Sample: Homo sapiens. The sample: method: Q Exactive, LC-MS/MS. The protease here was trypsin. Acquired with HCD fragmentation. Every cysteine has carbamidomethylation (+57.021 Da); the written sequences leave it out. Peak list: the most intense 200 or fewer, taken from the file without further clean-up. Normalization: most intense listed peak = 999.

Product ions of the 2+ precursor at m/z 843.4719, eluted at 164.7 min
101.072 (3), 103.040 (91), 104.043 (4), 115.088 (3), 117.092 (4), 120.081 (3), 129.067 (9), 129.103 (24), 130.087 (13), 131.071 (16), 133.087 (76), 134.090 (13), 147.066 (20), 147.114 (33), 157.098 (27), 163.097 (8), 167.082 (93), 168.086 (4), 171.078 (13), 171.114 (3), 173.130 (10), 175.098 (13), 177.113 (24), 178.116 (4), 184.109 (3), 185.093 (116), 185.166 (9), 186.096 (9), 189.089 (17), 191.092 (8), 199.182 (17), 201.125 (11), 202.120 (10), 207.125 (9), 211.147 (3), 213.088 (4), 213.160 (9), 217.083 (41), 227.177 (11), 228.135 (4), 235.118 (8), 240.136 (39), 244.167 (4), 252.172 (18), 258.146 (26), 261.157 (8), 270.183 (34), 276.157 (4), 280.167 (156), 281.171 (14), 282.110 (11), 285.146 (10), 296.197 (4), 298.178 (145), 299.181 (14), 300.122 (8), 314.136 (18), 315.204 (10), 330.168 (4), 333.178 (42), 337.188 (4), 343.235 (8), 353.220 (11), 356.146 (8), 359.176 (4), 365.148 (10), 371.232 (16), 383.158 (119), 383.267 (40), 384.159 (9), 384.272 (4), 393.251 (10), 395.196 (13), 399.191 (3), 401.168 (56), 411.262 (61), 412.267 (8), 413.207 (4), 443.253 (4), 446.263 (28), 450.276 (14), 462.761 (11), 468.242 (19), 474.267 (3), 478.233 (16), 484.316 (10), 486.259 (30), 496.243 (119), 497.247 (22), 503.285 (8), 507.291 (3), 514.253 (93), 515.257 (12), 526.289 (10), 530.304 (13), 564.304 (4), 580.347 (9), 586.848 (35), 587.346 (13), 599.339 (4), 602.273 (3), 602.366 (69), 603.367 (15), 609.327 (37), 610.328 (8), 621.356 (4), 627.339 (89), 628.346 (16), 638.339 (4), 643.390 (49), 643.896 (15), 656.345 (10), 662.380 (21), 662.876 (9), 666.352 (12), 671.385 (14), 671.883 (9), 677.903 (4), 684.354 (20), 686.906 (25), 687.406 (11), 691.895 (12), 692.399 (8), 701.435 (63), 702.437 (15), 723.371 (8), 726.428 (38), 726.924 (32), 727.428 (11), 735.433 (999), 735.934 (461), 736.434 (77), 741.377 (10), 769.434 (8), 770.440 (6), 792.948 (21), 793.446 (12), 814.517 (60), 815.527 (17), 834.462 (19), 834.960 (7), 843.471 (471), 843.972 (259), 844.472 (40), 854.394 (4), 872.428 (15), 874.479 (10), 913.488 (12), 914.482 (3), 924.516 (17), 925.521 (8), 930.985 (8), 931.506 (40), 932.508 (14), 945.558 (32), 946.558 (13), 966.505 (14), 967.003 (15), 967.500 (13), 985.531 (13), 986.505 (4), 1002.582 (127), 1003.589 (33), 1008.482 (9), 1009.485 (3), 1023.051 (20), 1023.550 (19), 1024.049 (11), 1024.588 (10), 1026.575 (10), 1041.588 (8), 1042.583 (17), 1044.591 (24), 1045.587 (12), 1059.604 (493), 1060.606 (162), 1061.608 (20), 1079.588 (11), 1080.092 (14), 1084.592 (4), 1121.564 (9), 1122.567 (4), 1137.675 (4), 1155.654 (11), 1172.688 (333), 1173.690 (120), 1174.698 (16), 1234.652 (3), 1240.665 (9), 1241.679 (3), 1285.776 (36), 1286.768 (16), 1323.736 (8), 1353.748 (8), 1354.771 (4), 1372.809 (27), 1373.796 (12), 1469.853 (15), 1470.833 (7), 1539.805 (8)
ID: TDPSILGGMIVRIGEK, secure, 99%
Mods: none | Formula: C73H128N20O23S | Theoretical neutral mass: 1684.9182 Da | Explained intensity: 83% | Backbone bonds with an ion: 15 of 15 | Taxon: Homo sapiens | Residues whose order the peaks leave open: none
Peak identities:
- y1+, 147.114
- y2+, 276.157
- y3+, 333.178
- y4+, 446.263
- y5+, 602.366
- y6+, 701.435
- y7+, 814.517
- y8+, 945.558
- y9+, 1002.582
- y10+, 1059.604
- y10++, 530.304
- y11+, 1172.688
- y11++, 586.848
- y12+, 1285.776
- y12++, 643.390
- y13+, 1372.809
- y13++, 686.906
- y14+, 1469.853
- y14++, 735.433
- y15++, 792.948
- b2+, 217.083
- b3+, 314.136
- b4+, 401.168
- b5+, 514.253
- b6+, 627.339
- b7+, 684.354
- b8+, 741.377
- b9+, 872.428
- y1-H2O+, 129.103
- y1-NH3+, 130.087
- y2-H2O+, 258.146
- y10-H2O+, 1041.588
- y10-NH3+, 1042.583
- y11-NH3+, 1155.654
- y13-H2O++, 677.903
- y14-H2O++, 726.428
- b4-H2O+, 383.158
- b5-H2O+, 496.243
- b6-H2O+, 609.327
- b7-H2O+, 666.352
- b8-H2O+, 723.371
- a2+, 189.089
- a5+, 486.259
- a6+, 599.339
- parent-H2O++, 834.462
- parent++, 843.471
- int(PS-CO), 157.098
- int(PS-H2O), 167.082
- int(LG), 171.114
- int(SI-CO), 173.130
- int(PS), 185.093
- int(IV-CO), 185.166
- int(IL-CO), 199.182
- int(SI), 201.125
- int(DP), 213.088
- int(IV), 213.160
- int(IL), 227.177
- int(LGG), 228.135
- int(PSI-H2O), 280.167
- int(DPS-H2O), 282.110
- int(PSI), 298.178
- int(DPS), 300.122
- int(LGGM), 359.176
- int(SILG), 371.232
- int(PSIL), 411.262
- int(DPSI), 413.207
- int(PS-H2O) isotope, 168.086
- int(PS) isotope, 186.096
- int(PSI-H2O) isotope, 281.171
- int(PSI) isotope, 299.181
- b4-H2O+ isotope, 384.159
- int(PSIL) isotope, 412.267
- b5-H2O+ isotope, 497.247
- b5+ isotope, 515.257
- y11++ isotope, 587.346
- y5+ isotope, 603.367
- b6-H2O+ isotope, 610.328
- b6+ isotope, 628.346
- y12++ isotope, 643.896
- y13++ isotope, 687.406
- y6+ isotope, 702.437
- y14-H2O++ isotope, 726.924
- y14-H2O++ 2nd isotope, 727.428
- y14++ isotope, 735.934
- y14++ 2nd isotope, 736.434
- y15++ isotope, 793.446
- y7+ isotope, 815.527
- parent-H2O++ isotope, 834.960
- parent++ isotope, 843.972
- parent++ 2nd isotope, 844.472
- y8+ isotope, 946.558
- y9+ isotope, 1003.589
- y10+ isotope, 1060.606
- y10+ 2nd isotope, 1061.608
- y11+ isotope, 1173.690
- y11+ 2nd isotope, 1174.698